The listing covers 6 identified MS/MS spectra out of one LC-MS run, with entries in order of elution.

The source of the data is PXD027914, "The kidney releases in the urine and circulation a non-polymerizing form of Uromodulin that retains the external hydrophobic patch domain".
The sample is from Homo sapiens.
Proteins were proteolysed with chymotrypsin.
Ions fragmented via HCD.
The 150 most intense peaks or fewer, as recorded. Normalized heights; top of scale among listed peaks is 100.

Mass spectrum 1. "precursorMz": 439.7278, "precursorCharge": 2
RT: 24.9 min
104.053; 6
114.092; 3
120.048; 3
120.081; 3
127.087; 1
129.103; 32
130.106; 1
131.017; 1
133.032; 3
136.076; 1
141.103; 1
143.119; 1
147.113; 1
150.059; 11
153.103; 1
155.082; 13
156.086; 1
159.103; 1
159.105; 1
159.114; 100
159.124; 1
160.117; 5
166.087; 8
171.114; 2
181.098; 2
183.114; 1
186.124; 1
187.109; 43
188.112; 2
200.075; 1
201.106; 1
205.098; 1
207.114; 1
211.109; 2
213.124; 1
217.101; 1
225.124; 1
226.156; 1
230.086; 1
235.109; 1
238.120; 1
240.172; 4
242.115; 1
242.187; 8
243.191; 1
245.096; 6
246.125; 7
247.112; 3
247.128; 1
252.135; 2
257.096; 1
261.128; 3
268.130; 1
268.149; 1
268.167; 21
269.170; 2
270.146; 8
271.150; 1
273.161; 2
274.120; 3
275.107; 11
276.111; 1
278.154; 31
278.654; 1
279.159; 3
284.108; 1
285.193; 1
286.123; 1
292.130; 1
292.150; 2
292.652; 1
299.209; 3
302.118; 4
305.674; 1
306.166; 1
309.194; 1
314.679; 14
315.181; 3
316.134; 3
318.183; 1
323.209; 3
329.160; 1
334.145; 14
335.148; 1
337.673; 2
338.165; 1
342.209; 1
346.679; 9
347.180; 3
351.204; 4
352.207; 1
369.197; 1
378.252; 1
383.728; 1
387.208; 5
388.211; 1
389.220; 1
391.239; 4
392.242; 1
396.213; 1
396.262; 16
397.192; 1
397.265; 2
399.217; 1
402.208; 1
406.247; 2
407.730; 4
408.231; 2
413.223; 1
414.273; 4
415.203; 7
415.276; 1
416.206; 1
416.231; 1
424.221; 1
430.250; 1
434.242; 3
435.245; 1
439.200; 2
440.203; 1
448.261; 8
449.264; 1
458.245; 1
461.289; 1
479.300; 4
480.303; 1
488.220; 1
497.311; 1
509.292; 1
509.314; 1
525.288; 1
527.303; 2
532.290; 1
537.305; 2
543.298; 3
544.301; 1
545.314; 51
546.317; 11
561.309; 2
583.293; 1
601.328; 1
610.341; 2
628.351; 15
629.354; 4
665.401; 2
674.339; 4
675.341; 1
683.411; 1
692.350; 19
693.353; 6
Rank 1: SVM(ox)PGLKM
Conf.: 0.99
Share of listed intensity explained: 73%; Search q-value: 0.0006; From protein: Inter-alpha-trypsin inhibitor heavy chain H4 (ITIH4, Q14624)
Fragment assignments:
159.114,a2
545.314,y5
187.109,b2
278.154,y2
268.167,int(PGL)
692.350,y6
396.262,int(PGLK)
628.351,y6-64
334.145,b3
314.679,y6-64(2+)
155.082,int(PG)
150.059,y1
546.317,y5+i
346.679,y6(2+)
448.261,y4
242.187,int(LK)
270.146,b3-64
415.203,int(M(ox)PGL)
245.096,int(M(ox)P)
104.053,Imm-M
693.353,y6+i
160.117,a2+i
407.730,parent-64(2+)
391.239,y3
629.354,y6-64+i
302.118,int(M(ox)PG)
315.181,y6-64(2+)+i
279.159,y2+i
247.112,int(VM(ox))
316.134,b3-18
261.128,y2-17
347.180,y6(2+)+i
299.209,int(GLK)
397.265,int(PGLK)+i
188.112,b2+i
537.305,b6-64
273.161,y5(2+)
269.170,int(PGL)+i
171.114,int(GL)
408.231,parent-64(2+)+i
665.401,b7-64
449.264,y4+i
335.148,b3+i
217.101,int(M(ox)P-28)
416.206,int(M(ox)PGL)+i
583.293,b6-18
127.087,int(PG-28)
424.221,b5-64
243.191,int(LK)+i
143.119,int(GL-28)
271.150,b3-64+i
488.220,b5
156.086,int(PG)+i
392.242,y3+i
338.165,y6-17(2+)
396.213,y7(2+)
430.250,y4-18

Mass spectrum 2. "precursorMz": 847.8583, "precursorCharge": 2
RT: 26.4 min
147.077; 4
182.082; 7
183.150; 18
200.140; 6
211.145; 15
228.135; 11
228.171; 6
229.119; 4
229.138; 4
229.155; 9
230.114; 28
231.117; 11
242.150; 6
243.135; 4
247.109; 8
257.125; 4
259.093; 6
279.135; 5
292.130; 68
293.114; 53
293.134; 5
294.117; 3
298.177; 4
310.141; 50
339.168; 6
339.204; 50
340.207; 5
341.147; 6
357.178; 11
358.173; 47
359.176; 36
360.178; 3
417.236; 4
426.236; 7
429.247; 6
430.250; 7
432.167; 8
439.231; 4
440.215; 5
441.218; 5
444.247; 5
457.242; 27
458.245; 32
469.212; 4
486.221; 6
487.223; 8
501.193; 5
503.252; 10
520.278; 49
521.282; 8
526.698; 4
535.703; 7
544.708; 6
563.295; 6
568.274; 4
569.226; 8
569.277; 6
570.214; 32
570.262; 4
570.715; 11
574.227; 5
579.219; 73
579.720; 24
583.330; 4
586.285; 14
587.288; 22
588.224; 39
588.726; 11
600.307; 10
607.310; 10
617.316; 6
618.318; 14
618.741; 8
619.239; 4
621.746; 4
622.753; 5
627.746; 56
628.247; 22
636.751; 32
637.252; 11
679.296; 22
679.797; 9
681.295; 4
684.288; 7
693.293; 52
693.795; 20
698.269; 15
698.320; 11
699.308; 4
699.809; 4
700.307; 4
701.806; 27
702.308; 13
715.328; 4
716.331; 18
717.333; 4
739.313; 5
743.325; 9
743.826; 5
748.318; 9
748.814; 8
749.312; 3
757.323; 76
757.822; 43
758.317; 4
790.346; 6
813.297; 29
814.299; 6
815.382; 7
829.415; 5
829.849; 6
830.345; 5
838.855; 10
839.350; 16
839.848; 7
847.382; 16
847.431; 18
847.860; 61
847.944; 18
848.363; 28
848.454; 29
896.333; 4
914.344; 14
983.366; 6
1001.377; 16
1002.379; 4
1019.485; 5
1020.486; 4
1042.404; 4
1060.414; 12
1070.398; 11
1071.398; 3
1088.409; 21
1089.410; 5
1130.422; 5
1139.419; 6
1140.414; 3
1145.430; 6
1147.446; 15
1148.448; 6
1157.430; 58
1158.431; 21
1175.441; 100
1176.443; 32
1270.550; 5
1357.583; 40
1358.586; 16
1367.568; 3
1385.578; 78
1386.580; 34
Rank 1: DC(cam)RHEN(deam)TSSSPIQY
Conf.: 0.99
Share of listed intensity explained: 67%; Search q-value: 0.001; From protein: Thy-1 membrane glycoprotein (THY1, P04216)
Fragment assignments:
1175.441,b10
1385.578,b12
757.323,b13(2+)
579.219,b10-18(2+)
292.130,y2-18
847.860,parent(2+)
1157.430,b10-18
627.746,b11-18(2+)
293.114,y2-17
693.293,b12(2+)
310.141,y2
339.204,int(PIQ)
520.278,y4
757.822,b13(2+)+i
1357.583,a12
588.224,b10(2+)
1386.580,b12+i
1176.443,b10+i
636.751,b11(2+)
813.297,b6
848.363,parent(2+)+i
579.720,b10-18(2+)+i
628.247,b11-18(2+)+i
1158.431,b10-18+i
1088.409,b9
693.795,b12(2+)+i
183.150,int(PI-28)
839.350,parent-17(2+)
1358.586,a12+i
1001.377,b8
1147.446,a10
211.145,int(PI)
698.269,b5
914.344,b7
1060.414,a9
1070.398,b9-18
637.252,b11(2+)+i
588.726,b10(2+)+i
503.252,y4-17
838.855,parent-18(2+)
607.310,y5
748.318,b13-18(2+)
569.226,b4
432.167,b3
748.814,b13-18(2+)+i
521.282,y4+i
535.703,b9-18(2+)
684.288,b12-18(2+)
839.848,parent-17(2+)+i
426.236,int(SPIQ)
182.082,y1
1148.448,a10+i
983.366,b8-18
814.299,b6+i
790.346,y13(2+)
242.150,int(IQ)
544.708,b9(2+)
293.134,y2-18+i
501.193,b8(2+)
340.207,int(PIQ)+i
1089.410,b9+i
758.317,b13(2+)+2i
1002.379,b8+i
298.177,int(SPI)
896.333,b7-18
1071.398,b9-18+i
749.312,b13-18(2+)+2i
1367.568,b12-18
294.117,y2-17+i

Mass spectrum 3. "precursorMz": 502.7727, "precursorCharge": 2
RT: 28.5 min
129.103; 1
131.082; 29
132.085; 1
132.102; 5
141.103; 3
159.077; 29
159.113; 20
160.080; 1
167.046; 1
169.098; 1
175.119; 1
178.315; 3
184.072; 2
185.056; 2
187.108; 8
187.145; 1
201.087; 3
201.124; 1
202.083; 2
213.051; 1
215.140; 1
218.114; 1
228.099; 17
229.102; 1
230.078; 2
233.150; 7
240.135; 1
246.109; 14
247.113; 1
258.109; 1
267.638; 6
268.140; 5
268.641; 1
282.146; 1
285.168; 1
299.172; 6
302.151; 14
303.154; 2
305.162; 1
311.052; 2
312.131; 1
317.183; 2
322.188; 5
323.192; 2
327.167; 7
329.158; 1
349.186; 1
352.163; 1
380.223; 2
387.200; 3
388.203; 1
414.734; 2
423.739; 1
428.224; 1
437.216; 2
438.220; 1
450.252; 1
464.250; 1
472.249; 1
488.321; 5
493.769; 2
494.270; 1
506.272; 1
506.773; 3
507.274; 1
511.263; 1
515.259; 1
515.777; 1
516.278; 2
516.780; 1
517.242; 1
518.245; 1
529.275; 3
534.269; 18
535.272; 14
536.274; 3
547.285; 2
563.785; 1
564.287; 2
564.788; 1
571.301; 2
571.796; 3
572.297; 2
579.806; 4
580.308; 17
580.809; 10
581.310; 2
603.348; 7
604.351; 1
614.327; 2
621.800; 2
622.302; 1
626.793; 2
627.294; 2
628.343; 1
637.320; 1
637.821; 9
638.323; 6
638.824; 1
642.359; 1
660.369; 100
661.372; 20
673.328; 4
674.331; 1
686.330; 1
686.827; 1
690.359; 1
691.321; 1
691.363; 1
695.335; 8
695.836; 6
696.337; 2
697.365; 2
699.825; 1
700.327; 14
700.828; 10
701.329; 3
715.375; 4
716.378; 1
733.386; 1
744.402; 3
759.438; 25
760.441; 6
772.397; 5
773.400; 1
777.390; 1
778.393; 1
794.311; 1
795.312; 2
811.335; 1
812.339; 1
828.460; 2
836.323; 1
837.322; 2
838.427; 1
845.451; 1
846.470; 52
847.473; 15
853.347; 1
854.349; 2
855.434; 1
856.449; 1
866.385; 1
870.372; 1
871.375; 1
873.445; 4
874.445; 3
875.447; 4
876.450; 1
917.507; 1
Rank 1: SASVGDRVTI
Conf.: 0.99
Share of listed intensity explained: 59%; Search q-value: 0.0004
Fragment assignments:
660.369,y6
846.470,y8
131.082,a2
159.077,b2
759.438,y7
661.372,y6+i
159.113,int(SV-28)
228.099,b3-18
847.473,y8+i
246.109,b3
187.108,int(SV)
327.167,b4-18
603.348,y5
233.150,y2
760.441,y7+i
132.102,y1
488.321,y4
772.397,b8
873.445,b9
673.328,b7
874.445,b9+i
744.402,a8
828.460,y8-18
414.734,y8-18(2+)
380.223,y7(2+)
493.769,parent-18(2+)
604.351,y5+i
917.507,y9
642.359,y6-18
218.114,a3
428.224,b9-18(2+)
169.098,int(SV-18)
855.434,b9-18
450.252,y9-18(2+)
229.102,b3-18+i
215.140,y2-18
201.124,int(VT)
329.158,int(GDR)
773.400,b8+i
845.451,a9
160.080,b2+i
674.331,b7+i
247.113,b3+i
132.085,a2+i
423.739,y8(2+)
494.270,parent-18(2+)+i

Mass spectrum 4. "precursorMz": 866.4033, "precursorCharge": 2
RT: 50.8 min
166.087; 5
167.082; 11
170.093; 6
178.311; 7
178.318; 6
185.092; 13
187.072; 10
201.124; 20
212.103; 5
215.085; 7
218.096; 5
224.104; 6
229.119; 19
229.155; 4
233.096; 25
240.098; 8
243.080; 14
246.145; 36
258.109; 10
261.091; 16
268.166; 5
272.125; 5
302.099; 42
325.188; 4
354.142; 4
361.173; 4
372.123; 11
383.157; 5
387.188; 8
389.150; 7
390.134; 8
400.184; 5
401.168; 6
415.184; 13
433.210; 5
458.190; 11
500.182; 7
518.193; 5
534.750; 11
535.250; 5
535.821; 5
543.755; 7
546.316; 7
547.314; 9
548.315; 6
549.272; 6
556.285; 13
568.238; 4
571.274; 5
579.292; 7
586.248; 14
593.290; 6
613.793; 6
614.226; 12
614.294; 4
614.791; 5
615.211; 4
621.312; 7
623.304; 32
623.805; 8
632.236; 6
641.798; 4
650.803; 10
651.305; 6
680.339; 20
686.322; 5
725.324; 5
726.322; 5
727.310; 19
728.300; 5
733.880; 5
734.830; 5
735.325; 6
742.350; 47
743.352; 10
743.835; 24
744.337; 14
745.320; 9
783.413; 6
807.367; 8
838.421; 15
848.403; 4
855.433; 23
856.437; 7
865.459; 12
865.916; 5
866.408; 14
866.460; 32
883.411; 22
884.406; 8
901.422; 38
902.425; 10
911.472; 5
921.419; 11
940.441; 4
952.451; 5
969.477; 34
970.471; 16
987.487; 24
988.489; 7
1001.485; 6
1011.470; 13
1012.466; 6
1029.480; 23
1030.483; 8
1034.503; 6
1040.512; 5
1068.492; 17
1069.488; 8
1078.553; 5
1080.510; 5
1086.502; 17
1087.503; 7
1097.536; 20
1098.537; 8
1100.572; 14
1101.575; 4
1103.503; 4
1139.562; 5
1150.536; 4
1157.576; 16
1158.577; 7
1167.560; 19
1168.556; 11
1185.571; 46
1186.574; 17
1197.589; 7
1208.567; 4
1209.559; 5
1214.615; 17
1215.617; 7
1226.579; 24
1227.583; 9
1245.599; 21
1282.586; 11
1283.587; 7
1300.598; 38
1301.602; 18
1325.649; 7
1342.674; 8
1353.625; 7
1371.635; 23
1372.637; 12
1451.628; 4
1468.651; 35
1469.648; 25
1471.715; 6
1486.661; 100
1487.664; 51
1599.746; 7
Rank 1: EMEQNLRQGVDADIN
Conf.: 0.99
Share of listed intensity explained: 64%; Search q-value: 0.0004; From protein: Keratin, type I cytoskeletal 9 (KRT9, P35527)
Fragment assignments:
1486.661,b13
1487.664,b13+i
1185.571,b10
302.099,int(DAD)
901.422,b7
1300.598,b11
246.145,y2
1468.651,b13-18
969.477,y9-18
1469.648,b13-18+i
233.096,a2
987.487,y9
743.835,b13(2+)
1029.480,b8
1371.635,b12
883.411,b7-18
229.119,y2-17
1167.560,b10-18
727.310,b6-18
1301.602,b11+i
1086.502,b9
1214.615,y11
1068.492,b9-18
1186.574,b10+i
261.091,b2
1157.576,a10
866.408,parent(2+)
243.080,b2-18
744.337,b13(2+)+i
1100.572,y10
415.184,y4-17
1011.470,b8-18
1372.637,b12+i
614.226,b5-18
372.123,b3-18
1282.586,b11-18
534.750,b9-18(2+)
1168.556,b10-18+i
902.425,b7+i
258.109,int(EQ)
650.803,b11(2+)
187.072,int(DA)
745.320,b6
390.134,b3
1342.674,y12
1030.483,b8+i
1069.488,b9-18+i
240.098,int(EQ-18)
988.489,y9+i
389.150,int(MEQ)
1197.589,y11-17
1158.577,a10+i
543.755,b9(2+)
1215.617,y11+i
1283.587,b11-18+i
500.182,b4-18
1599.746,b14
1325.649,y12-17
1353.625,b12-18
1087.503,b9+i
1001.485,a8
401.168,int(VDAD)
1471.715,y13
593.290,b10(2+)
632.236,b5
735.325,b13-17(2+)
651.305,b11(2+)+i
1012.466,b8-18+i
535.250,b9-18(2+)+i
518.193,b4
400.184,int(QGVD)
734.830,b13-18(2+)
272.125,int(GVD)
686.322,b12(2+)
728.300,b6-17
641.798,b11-18(2+)
361.173,y3
1101.575,y10+i
615.211,b5-17

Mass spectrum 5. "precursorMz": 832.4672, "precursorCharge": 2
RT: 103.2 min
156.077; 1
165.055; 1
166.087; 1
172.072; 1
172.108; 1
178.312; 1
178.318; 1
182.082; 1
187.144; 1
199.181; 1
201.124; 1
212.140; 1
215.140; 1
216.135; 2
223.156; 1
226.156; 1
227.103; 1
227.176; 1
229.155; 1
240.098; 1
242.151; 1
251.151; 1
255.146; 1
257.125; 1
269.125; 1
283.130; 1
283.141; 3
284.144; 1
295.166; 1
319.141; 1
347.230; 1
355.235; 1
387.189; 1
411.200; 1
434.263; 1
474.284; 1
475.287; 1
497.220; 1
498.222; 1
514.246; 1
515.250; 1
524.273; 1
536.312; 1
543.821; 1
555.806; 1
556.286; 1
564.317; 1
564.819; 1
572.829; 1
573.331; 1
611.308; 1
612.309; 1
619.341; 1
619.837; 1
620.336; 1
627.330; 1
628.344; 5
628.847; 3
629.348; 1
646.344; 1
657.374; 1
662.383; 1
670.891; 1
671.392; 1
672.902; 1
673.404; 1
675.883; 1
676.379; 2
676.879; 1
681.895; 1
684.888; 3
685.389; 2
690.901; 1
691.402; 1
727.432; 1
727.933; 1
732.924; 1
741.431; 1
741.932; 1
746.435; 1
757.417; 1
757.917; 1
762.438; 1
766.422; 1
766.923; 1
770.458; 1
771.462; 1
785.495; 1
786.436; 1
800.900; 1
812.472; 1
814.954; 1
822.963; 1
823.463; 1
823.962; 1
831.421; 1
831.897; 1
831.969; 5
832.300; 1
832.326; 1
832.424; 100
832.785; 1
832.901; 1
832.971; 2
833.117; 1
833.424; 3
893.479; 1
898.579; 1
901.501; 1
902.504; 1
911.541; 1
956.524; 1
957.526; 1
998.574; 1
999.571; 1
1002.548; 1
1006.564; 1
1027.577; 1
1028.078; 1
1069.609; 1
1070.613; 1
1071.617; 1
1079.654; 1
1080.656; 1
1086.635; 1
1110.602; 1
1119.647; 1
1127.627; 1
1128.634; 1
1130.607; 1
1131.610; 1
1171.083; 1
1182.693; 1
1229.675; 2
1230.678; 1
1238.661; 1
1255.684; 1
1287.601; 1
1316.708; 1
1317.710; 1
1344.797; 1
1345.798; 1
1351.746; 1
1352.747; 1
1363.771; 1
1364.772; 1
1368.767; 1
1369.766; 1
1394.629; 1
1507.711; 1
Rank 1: GNFPKLIMTQVSKSL with an M+1 precursor
Conf.: 0.99
Share of listed intensity explained: 13%; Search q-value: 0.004; From protein: Glypican-3 (GPC3, P51654)
Fragment assignments:
831.969,parent(2+)
1229.675,b11
822.963,parent-18(2+)
434.263,y4
672.902,y12(2+)
823.463,parent-18(2+)+i
766.923,b14(2+)+i
766.422,b14(2+)
1130.607,b10
770.458,b7
673.404,y12(2+)+i
1344.797,y12
1316.708,b12
1230.678,b11+i
347.230,y3
172.072,b2
823.962,parent-18(2+)+2i
901.501,b8
1317.710,b12+i
893.479,y8
1131.610,b10+i
657.374,b6
757.417,b14-18(2+)
1345.798,y12+i
1006.564,y9
319.141,b3
1119.647,y10
762.438,y7
771.462,b7+i
757.917,b14-18(2+)+i
201.124,y2-18
1002.548,b9
746.435,y13(2+)
902.504,b8+i

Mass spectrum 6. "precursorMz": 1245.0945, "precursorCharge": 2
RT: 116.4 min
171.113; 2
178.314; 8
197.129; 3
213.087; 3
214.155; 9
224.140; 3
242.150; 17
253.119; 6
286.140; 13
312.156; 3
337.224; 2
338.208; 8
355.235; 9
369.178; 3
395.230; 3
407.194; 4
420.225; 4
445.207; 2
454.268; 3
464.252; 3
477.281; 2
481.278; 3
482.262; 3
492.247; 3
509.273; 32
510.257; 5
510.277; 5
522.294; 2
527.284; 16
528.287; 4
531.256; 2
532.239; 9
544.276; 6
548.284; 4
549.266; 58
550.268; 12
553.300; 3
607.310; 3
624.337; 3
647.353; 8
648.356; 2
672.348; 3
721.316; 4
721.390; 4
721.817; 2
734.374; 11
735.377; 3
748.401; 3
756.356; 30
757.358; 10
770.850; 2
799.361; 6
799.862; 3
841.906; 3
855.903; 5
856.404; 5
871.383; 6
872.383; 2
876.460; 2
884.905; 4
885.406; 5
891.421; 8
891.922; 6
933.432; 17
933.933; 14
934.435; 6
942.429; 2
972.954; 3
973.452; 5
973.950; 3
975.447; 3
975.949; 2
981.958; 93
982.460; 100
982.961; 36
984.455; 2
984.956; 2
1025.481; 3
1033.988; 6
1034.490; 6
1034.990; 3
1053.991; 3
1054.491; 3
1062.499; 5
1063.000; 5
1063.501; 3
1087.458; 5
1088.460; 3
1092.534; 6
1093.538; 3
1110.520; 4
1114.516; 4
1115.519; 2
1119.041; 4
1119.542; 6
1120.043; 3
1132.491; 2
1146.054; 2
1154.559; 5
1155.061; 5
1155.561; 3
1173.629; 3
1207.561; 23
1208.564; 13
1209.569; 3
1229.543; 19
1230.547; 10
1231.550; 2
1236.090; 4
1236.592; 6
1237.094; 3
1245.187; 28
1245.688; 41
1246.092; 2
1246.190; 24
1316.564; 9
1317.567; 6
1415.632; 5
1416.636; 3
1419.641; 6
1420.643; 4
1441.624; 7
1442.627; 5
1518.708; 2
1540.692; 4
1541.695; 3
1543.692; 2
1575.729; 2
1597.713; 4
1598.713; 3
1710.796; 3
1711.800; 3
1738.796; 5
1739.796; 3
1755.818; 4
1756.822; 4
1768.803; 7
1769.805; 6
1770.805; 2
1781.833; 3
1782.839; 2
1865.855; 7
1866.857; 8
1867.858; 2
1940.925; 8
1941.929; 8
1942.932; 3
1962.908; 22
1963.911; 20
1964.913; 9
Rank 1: QLLGDPPPQQVTQTDDPDVGLAY, carrying a sodium ion in place of a proton (+21.982 Da) at an undetermined site
Conf.: 0.90
From protein: Collagen alpha-1(XVIII) chain (COL18A1, P39060)
Fragment assignments:
509.273,b5-18
1962.908,y18
1963.911,y18+i
242.150,b2
527.284,b5
286.140,int(LGD)
734.374,y7
355.235,b3
1316.564,y12
1964.913,y18+2i
214.155,a2
338.208,b3-17
647.353,int(PPPQQV)
1866.857,y17+i
1768.803,y16
1865.855,y17
1769.805,y16+i
1236.592,parent-18(2+)+i
1317.567,y12+i
253.119,y2
871.383,y8
1087.458,y10
1738.796,b16-17
510.257,b5-17
510.277,b5-18+i
1415.632,y13
1756.822,b16+i
548.284,int(PPPQQ)
1236.090,parent-18(2+)
1755.818,b16
721.390,b7
528.287,b5+i
407.194,int(DPPP)
420.225,int(PPPQ)
482.262,int(PDVGL)
735.377,y7+i
1739.796,b16-17+i
1237.094,parent-18(2+)+2i
312.156,int(PDV)
553.300,int(PDVGLA)
1416.636,y13+i
395.230,b4-17
624.337,b6
607.310,b6-17
224.140,b2-18
369.178,int(PDVG)
1173.629,b11
1088.460,y10+i
1867.858,y17+2i
648.356,int(PPPQQV)+i
1543.692,y14
872.383,y8+i
1770.805,y16+2i
522.294,y5
337.224,b3-18